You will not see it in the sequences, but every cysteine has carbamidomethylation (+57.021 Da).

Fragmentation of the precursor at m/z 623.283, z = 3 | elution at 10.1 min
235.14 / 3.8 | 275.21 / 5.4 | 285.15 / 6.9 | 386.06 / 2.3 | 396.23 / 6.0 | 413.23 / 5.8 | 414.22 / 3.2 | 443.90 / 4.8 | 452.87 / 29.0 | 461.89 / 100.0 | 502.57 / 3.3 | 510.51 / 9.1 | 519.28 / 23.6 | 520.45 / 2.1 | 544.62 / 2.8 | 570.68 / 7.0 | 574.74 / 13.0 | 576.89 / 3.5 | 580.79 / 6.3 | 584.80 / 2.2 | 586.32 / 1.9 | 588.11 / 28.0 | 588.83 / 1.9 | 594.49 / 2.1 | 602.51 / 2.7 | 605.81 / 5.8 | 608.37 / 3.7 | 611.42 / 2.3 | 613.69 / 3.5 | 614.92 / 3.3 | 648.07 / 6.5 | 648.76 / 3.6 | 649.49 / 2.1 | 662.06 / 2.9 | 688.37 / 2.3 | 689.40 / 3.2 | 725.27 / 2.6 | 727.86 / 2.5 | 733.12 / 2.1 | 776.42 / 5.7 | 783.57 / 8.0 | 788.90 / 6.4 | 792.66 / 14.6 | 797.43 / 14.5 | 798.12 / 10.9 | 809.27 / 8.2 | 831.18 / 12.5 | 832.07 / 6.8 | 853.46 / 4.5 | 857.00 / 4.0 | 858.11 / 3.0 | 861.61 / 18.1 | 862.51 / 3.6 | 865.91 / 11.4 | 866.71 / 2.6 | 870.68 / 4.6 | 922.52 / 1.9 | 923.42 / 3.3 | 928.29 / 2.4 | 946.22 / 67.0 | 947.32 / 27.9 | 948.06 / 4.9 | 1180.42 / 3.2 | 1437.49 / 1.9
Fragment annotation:
275.21: y2
688.37: y5
413.23: y6(2+)
922.52: y7
461.89: y7(2+)
519.28: y8(2+)
576.89: y9(2+)
727.86: y12(2+)
792.66: y13(2+)
865.91: y14(2+)
285.15: b2
831.18: b7
946.22: b8
1180.42: b10
797.43: b13(2+)
861.61: b14(2+)
574.74: b14(3+)
452.87: y7-H2O(2+)
928.29: b8-H2O
510.51: y8-H2O(2+) or y8-NH3(2+)
783.57: y13-H2O(2+) or y13-NH3(2+)
832.07: b7+i
947.32: b8+i
Proposed sequence: HFESQSDDPHFHEKK
Estimated probability: 99%
Modifications: none
Share of listed intensity explained: 68%
Cleavages seen: 10 of 14
Protein: Caspase-7 (CASP7, P55210)
Species: Homo sapiens
Neutral mass: 1866.827 Da
Order not fixed by the main ion series: S4-S6, F11-E13

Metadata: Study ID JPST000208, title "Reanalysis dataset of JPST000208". The sample under study is from Homo sapiens. Sample conditions: material: cultured cells; health: colorectal cancer; mixed cell lines: SW480 (non-metastatic) and SW620 (metastatic). Digestion of the proteins employed trypsin. The instrument in this experiment was LTQ Orbitrap Velos. Fragment m/z values are accurate only to about 0.5.